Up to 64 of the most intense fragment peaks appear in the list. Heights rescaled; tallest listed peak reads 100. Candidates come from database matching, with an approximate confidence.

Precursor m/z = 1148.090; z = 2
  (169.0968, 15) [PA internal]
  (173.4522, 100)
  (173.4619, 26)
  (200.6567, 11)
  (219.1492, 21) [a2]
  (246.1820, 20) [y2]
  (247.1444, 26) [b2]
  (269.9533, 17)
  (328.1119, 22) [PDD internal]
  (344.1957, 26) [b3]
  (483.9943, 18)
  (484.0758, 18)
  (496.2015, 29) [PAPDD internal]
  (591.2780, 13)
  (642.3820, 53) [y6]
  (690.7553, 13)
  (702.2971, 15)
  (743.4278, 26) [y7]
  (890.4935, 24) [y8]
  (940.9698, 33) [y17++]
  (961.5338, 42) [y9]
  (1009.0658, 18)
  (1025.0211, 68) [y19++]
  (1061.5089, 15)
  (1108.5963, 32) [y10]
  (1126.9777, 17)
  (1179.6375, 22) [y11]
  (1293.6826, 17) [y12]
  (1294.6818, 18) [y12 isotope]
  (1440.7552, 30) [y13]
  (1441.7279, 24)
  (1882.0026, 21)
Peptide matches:
- VFPAPDDIFNAFAFTPLADVK | 99%
Molecular formula: C111H159N23O30 | Monoisotopic mass: 2294.1623 Da | Matched intensity: 62% | Backbone bonds with an ion: 12 of 20 | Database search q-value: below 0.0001 | Protein's organism: Enterocloster citroniae | Order not shown by the fragments: V1-F2, P5-I8, P16-D19, V20-K21

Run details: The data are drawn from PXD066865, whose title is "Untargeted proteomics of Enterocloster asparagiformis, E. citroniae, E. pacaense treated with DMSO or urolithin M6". Sample conditions: material: cell lysate; treatment: vehicle (DMSO); time: 4 h. Peptides were generated by digestion with trypsin. The instrument in this experiment was Orbitrap Fusion.